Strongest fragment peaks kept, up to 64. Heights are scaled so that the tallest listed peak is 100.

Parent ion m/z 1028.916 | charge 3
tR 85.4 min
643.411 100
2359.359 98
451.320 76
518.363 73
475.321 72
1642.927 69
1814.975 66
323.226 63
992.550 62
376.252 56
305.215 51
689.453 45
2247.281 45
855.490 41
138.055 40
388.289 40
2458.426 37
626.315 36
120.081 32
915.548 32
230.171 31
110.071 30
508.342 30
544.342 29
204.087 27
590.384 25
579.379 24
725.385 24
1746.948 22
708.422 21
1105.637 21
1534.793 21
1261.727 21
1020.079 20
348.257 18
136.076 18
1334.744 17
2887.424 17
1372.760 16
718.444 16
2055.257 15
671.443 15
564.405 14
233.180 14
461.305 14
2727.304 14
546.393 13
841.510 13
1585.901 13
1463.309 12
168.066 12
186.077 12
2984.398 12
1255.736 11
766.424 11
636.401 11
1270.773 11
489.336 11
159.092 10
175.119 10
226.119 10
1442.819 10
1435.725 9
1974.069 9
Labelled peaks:
ion	m/z
y1 +K(tmtpro)	451.320
y2 +Q	579.379
y3 +E	708.422
y4 +F	855.490
y5 +H	992.550
y6 +I	1105.637
y8 +GV	1261.727
y11 +PVQ	1585.901
y12 +G	1642.927
y14 +GD	1814.975
y15 +K(tmtpro)	2247.281
b1 +(tmtpro)-A	376.252
b2 +V	475.321
b3 +C(triox)	626.315
b4 +V	725.385
b6 +LK(tmtpro)	1270.773
b8 +GD	1442.819
y9-NH3	1372.760
a1	348.257
internal-LK(tmtpro)	546.393
internal-LK(tmtpro)GD	718.444
imm(H)	110.071
imm(F)	120.081
intact tag	305.215
Best candidate: (tmtpro)-AVC(triox)VLK(tmtpro)GDGPVQGVIHFEQK(tmtpro)
Certainty: 90%
Mods: a TMTpro tag on the N-terminus, trioxidation on C3, a TMTpro tag on K6 and a TMTpro tag on K20
Formula: C119[13C]21H229N29[15N]6O39S
Monoisotopic mass: 3083.7259 Da
Intensity explained: 45%
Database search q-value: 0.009
Residues whose order the peaks leave open: G7-D8, P10-Q12, G13-V14

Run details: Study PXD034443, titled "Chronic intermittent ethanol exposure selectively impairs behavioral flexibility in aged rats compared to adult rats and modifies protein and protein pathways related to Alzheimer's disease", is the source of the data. The specimen is from Rattus norvegicus. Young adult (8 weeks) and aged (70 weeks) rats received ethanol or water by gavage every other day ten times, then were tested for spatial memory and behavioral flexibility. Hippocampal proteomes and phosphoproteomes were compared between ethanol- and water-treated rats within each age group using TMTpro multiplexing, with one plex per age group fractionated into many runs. The sample: material: hippocampus; time: young adult (8 weeks old at start); tmt mix: ethanol gavage and water gavage rats; fraction: 10. Protein cleavage by trypsin. Note that the instrument was Q Exactive HF.